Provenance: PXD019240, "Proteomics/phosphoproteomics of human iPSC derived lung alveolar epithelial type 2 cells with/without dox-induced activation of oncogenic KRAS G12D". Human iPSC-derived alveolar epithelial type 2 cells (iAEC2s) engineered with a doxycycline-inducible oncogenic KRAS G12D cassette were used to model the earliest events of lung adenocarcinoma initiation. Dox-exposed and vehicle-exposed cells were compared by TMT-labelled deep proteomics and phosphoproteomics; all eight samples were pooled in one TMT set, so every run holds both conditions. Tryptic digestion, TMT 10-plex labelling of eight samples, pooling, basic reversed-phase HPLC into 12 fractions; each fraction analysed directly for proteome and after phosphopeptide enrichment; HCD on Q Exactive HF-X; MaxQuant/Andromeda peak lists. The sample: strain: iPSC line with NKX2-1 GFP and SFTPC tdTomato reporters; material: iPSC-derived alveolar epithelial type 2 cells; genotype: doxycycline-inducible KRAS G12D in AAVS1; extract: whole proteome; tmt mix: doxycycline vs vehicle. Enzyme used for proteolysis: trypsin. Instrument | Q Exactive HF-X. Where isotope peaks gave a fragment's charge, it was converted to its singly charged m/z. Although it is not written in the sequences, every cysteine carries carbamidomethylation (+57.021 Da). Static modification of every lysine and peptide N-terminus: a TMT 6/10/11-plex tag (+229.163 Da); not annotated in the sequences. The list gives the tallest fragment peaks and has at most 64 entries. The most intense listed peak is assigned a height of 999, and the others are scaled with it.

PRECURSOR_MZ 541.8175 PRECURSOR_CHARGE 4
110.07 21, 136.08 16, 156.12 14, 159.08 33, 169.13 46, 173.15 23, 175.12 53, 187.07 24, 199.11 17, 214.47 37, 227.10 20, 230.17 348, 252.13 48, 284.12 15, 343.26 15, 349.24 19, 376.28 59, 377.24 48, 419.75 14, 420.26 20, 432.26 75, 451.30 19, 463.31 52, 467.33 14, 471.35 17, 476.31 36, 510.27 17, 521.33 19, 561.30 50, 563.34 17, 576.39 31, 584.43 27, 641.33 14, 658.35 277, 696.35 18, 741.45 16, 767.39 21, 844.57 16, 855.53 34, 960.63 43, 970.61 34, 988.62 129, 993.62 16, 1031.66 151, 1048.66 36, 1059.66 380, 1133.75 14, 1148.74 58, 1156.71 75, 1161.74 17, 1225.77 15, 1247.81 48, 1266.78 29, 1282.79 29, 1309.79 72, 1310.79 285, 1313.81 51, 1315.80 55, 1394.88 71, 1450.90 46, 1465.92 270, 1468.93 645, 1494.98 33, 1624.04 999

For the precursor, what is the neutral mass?
M = (m/z − 1.00728) × 4 = 2163.241 Da.

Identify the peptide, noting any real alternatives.
1. SLGKGSAPPGPVPEGSIR | 99%

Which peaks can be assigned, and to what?
y1+ = 175.12; cleaved tag = 230.17; internal-PPG = 252.13; internal-PEG = 284.12; y4+ = 432.26; b5++ = 451.30; b7-H2O++ = 521.33; y5+ = 561.30; y6-NH3+ = 641.33; y6+ = 658.35; b4+ = 844.57; a6+ = 960.63; b6-H2O+ = 970.61; b6+ = 988.62; a7+ = 1031.66; b7+ = 1059.66; b8+ = 1156.71; a10+ = 1282.79; b10+ = 1310.79

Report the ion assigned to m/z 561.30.
m/z: 561.30 | Ion: y5+ | Description: the last 5 residues (EGSIR), charge 1+